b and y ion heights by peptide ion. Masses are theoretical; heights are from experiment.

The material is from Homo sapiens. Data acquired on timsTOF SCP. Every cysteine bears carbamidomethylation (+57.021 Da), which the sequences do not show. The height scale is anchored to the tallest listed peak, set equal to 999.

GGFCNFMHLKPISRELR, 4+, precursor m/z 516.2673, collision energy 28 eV
{900.9716, 378} = y14++,
{870.5156, 524} = y7+,
{820.9563, 902} = y13++,
{763.9349, 524} = y12++,
{690.4006, 233} = y11++,
{624.8804, 999} = y10++,
{556.3510, 611} = y9++,
{499.8089, 815} = y8++,
{435.7614, 708} = y7++,
{422.1493, 737} = b4+,
{417.2456, 407} = y3+,
{288.2030, 611} = y2+

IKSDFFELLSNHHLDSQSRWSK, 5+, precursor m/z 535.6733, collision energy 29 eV
{1243.6178, 310} = y10+,
{1106.5588, 138} = y9+,
{993.4749, 241} = y8+,
{980.5088, 562} = b8+,
{878.4479, 678} = y7+,
{867.4247, 655} = b7+,
{847.9215, 517} = y14++,
{791.3795, 815} = y13++,
{738.3821, 264} = b6+,
{663.3573, 930} = y5+,
{622.3126, 746} = y10++,
{591.3137, 551} = b5+,
{547.3000, 539} = b9++,
{444.2453, 678} = b4+,
{439.7276, 999} = y7++,
{434.2160, 666} = b7++,
{420.2242, 712} = y3+,
{242.1863, 678} = b2+,
{234.1448, 873} = y2+

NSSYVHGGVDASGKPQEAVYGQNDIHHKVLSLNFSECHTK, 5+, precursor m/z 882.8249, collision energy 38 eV
{1231.0543, 368} = b24++,
{1222.5521, 368} = y10+,
{1087.4803, 144} = b11+,
{1022.4360, 424} = y8+,
{908.3931, 88} = y7+,
{901.4163, 72} = b9+,
{892.9136, 408} = b18++,
{857.3950, 328} = b17++,
{802.3478, 480} = b8+,
{761.3246, 408} = y6+,
{745.3264, 288} = b7+,
{688.3049, 392} = b6+,
{674.2927, 144} = y5+,
{668.3217, 527} = y11++,
{568.2637, 999} = y9++,
{551.2460, 623} = b5+,
{545.2501, 400} = y4+,
{544.2438, 200} = b11++,
{511.7216, 440} = y8++,
{452.1776, 400} = b4+,
{385.2194, 512} = y3+,
{381.1660, 440} = y6++,
{289.1143, 576} = b3+

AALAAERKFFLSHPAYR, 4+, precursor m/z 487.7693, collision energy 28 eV
{1265.6790, 239} = y10+,
{1137.5840, 114} = y9+,
{846.9521, 305} = y14++,
{843.4471, 305} = y7+,
{811.4335, 502} = y13++,
{730.3631, 311} = y6+,
{643.3311, 60} = y5+,
{633.3431, 341} = y10++,
{569.2957, 383} = y9++,
{506.2722, 999} = y4+,
{495.7614, 263} = y8++,
{409.2194, 909} = y3+,
{365.6852, 161} = y6++,
{322.1692, 598} = y5++

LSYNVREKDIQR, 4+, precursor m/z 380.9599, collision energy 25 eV
{660.8546, 390} = y10++,
{659.3835, 240} = y5+,
{579.3229, 999} = y9++,
{553.2855, 608} = b9++,
{531.2885, 729} = y4+,
{522.3015, 533} = y8++,
{416.2616, 248} = y3+,
{303.1775, 300} = y2+

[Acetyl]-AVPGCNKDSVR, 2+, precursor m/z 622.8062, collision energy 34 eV
{1032.4891, 402} = y9+,
{935.4363, 528} = y8+,
{878.4149, 121} = y7+,
{718.3842, 327} = y6+,
{604.3413, 316} = y5+,
{476.2463, 999} = y4+,
{361.2194, 362} = y3+

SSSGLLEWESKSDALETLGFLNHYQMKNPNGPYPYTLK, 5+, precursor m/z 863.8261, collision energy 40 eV
{1263.6368, 293} = y11+,
{1149.5939, 300} = y10+,
{1052.5411, 378} = y9+,
{1033.0016, 450} = y17++,
{995.9838, 785} = b19++,
{938.4982, 485} = y8+,
{881.4767, 307} = y7+,
{860.4149, 64} = b8+,
{825.9191, 471} = y14++,
{795.8859, 407} = b15++,
{739.3439, 999} = b14++,
{703.8253, 564} = b13++,
{696.3695, 521} = y12++,
{674.3356, 400} = b7+,
{632.3220, 706} = y11++,
{621.3607, 749} = y5+,
{575.3006, 450} = y10++,
{545.2930, 542} = b6+,
{526.7742, 578} = y9++,
{432.2089, 378} = b5+,
{361.2445, 464} = y3+,
{319.1248, 928} = b4+

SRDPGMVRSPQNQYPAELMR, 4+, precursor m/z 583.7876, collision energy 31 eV
{910.4507, 196} = y15++,
{899.4516, 123} = b8+,
{879.4393, 174} = y7+,
{857.4099, 102} = b15++,
{844.9305, 187} = y14++,
{795.3963, 208} = y13++,
{727.3519, 374} = b13++,
{717.3457, 230} = y12++,
{716.3760, 999} = y6+,
{663.3226, 408} = b12++,
{644.2820, 217} = b6+,
{625.3033, 544} = y10++,
{619.3232, 332} = y5+,
{606.3011, 361} = b11++,
{548.2861, 204} = y4+,
{513.2416, 200} = b5+,
{493.7455, 323} = b9++,
{450.2294, 255} = b8++,
{419.2435, 323} = y3+,
{372.1789, 166} = b7++,
{359.1674, 106} = b3+,
{358.6916, 336} = y6++,
{306.1594, 357} = y2+,
{244.1404, 200} = b2+